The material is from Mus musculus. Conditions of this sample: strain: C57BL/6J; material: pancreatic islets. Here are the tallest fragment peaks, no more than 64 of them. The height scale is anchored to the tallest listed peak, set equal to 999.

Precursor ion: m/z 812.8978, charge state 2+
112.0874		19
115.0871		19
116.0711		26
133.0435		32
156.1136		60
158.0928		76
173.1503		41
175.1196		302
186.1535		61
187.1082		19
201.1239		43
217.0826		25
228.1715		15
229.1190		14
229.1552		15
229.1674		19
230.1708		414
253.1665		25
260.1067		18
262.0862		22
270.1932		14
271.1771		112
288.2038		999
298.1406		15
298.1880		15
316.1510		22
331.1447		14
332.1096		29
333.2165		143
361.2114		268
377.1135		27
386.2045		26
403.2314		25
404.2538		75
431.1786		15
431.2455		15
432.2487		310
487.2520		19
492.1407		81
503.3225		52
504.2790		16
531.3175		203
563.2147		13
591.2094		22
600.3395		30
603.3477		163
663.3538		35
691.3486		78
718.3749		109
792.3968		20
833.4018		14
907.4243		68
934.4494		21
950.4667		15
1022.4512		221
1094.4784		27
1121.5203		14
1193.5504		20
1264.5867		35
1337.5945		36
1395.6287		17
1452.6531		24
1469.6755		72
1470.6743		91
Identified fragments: 175.1196 [y1 +R] | 288.2038 [y2 +L] | 403.2314 [y3 +D] | 504.2790 [y4 +T] | 603.3477 [y5 +V] | 718.3749 [y6 +N[Deamidated]] | 833.4018 [y7 +D] | 934.4494 [y8 +T] | 1094.4784 [y9 +C[Carbamidomethyl]] | 1193.5504 [y10 +V] | 1264.5867 [y11 +A] | 361.2114 [b1 +[TMT6plex]-M] | 432.2487 [b2 +A] | 531.3175 [b3 +V] | 691.3486 [b4 +C[Carbamidomethyl]] | 792.3968 [b5 +T] | 907.4243 [b6 +D] | 1022.4512 [b7 +N[Deamidated]] | 1121.5203 [b8 +V] | 1337.5945 [b10 +TD] | 158.0928 [y1-NH3] | 270.1932 [y2-H2O] | 271.1771 [y2-NH3] | 386.2045 [y3-NH3] | 487.2520 [y4-NH3] | 333.2165 [a1] | 404.2538 [a2] | 503.3225 [a3] | 663.3538 [a4] | 201.1239 [internal VT] | 217.0826 [internal TD] | 229.1190 [internal DL] | 260.1067 [internal VC[Carbamidomethyl]] | 262.0862 [internal C[Carbamidomethyl]T] | 298.1406 [internal N[Deamidated]VT-H2O] | 316.1510 [internal N[Deamidated]VT] | 331.1447 [internal AVC[Carbamidomethyl]] | 332.1096 [internal TDN[Deamidated]] | 377.1135 [internal C[Carbamidomethyl]TD] | 431.1786 [internal TDN[Deamidated]V] | 492.1407 [internal C[Carbamidomethyl]TDN[Deamidated]] | 112.0874 [immonium R-NH3] | 133.0435 [immonium C(cam)] | 230.1708 [intact tag]
ID: [TMT6plex]-MAVC[Carbamidomethyl]TDN[Deamidated]VTDLR
Estimated confidence: high
Calculated monoisotopic mass: 1623.7799 Da
Error: +0.7 ppm
Cleavages seen: 11 of 11
Species: Mus musculus
Precursor neutral mass: 1623.781 Da